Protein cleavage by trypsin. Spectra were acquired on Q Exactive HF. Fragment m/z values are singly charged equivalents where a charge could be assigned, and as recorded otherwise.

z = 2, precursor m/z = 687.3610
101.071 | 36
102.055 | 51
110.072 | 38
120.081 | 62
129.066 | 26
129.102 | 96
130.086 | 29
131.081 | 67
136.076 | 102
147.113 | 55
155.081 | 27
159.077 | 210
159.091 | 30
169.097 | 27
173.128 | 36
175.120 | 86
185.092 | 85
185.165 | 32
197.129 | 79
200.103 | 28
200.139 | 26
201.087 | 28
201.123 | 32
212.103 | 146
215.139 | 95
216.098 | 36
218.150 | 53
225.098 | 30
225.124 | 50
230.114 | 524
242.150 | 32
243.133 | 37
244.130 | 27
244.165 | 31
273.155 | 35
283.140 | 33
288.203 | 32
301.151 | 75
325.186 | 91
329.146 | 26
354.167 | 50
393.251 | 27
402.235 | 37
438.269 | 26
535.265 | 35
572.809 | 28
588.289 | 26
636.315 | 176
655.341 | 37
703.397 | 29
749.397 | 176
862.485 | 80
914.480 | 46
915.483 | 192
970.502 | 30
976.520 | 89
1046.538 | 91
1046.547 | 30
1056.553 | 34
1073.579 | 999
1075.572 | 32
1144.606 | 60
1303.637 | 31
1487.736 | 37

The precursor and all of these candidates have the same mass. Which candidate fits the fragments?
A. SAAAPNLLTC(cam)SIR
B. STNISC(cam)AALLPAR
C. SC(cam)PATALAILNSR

Choice A, SAAAPNLLTC(cam)SIR.

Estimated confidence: 0.99
Fragment matches: y9 1073.579 | b3 230.114 | b2 159.077 | y5 636.315 | y6 749.397 | b3-H2O 212.103 | internal LT 215.139 | internal PNL 325.186 | y8 976.520 | y1 175.120 | y7 862.485 | internal LT-H2O 197.129 | b4 301.151 | a2 131.081 | y10 1144.606 | internal SI-CO 173.128 | y4 535.265 | a4 273.155 | y9-NH3 1056.553 | b4-H2O 283.140 | internal SI 201.123 | y2 288.203 | y10 2+ 572.809 | internal AP 169.097 | internal PNLL 438.269